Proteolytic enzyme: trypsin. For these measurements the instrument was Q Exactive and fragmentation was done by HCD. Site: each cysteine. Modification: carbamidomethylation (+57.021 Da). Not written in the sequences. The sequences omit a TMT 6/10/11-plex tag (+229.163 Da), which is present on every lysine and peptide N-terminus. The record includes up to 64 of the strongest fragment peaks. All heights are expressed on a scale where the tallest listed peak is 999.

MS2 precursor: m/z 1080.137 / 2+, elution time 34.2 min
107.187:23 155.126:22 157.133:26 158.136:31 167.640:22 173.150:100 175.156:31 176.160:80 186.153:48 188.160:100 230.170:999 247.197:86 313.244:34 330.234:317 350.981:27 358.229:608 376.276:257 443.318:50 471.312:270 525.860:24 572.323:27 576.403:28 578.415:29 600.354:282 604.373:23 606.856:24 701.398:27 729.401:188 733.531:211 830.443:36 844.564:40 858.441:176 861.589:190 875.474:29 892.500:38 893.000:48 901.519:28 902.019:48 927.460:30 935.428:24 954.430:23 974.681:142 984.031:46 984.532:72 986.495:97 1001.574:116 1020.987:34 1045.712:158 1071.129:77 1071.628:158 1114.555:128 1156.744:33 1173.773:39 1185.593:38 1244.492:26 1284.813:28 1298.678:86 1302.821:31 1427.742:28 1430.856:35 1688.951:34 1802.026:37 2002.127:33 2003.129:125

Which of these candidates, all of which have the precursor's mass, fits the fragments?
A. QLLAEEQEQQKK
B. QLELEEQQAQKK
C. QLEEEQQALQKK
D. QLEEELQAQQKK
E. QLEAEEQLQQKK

Choice C, QLEEEQQALQKK. Series b and y, matched ions: 10 for A, 11 for B, 20 for C, 14 for D and 11 for E.

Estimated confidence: 0.99
Explained peaks: 376.28 y1 | 733.53 y2 | 861.59 y3 | 974.68 y4 | 1045.71 y5 | 1173.77 y6 | 1430.86 y8 | 1688.95 y10 | 1802.03 y11 | 901.52 y11^2 | 358.23 b1 | 471.31 b2 | 600.35 b3 | 729.40 b4 | 858.44 b5 | 986.50 b6 | 1114.56 b7 | 1185.59 b8 | 1298.68 b9 | 892.50 b11^2 | 844.56 y3-NH3 | 1156.74 y6-NH3 | 1284.81 y7-NH3 | 893.00 y11-NH3^2 | 330.23 a1 | 443.32 a2 | 701.40 a4 | 830.44 a5 | 1071.13 p-H2O^2 | 1071.63 p-NH3^2 | 230.17 whole tag | 902.02 y11^2 isotope